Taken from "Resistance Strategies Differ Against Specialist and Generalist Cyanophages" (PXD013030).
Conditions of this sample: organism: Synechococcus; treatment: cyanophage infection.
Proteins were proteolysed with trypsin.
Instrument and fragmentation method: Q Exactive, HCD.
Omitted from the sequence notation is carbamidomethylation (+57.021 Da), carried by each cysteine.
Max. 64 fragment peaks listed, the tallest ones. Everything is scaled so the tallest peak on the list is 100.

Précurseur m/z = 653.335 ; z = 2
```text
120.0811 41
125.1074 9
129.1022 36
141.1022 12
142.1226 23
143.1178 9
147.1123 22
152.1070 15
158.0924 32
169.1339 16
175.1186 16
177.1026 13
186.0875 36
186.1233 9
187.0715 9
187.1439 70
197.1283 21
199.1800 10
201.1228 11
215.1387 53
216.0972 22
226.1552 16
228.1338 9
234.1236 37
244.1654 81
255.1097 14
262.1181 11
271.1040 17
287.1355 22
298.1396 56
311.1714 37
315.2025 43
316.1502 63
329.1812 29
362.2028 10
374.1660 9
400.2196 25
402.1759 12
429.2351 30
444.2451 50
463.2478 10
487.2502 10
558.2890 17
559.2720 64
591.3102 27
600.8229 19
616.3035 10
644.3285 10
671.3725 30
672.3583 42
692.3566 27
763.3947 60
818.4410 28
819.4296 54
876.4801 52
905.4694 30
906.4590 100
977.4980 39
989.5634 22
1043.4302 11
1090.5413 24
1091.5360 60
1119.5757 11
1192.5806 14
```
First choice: LTNASFIN(deam)EAPK
How sure: 0.98
PTMs: deamidation on N8
Molecular formula: C58H92N14O20
Monoisotopic mass: 1304.6612 Da
Bonds covered: 11 of 11
Order not shown by the fragments: none
Identified fragments:
y8	906.4590
y2	244.1654
a2	187.1439
y5	559.2720
y10	1091.5360
internal EAP	298.1396
y7	819.4296
b2	215.1387
y4	444.2451
y3	315.2025
y6	672.3583
imm. F	120.0811
y9	977.4980
b3-H2O	311.1714
internal NA	186.0875
y1-H2O	129.1022
internal NA-CO	158.0924
b3	329.1812
b4	400.2196
internal TNA	287.1355
internal TN	216.0972
y1	147.1123
b2-H2O	197.1283
y2-H2O	226.1552
y11	1192.5806
b6-H2O	616.3035
b5	487.2502
p-H2O++	644.3285
internal TNAS	374.1660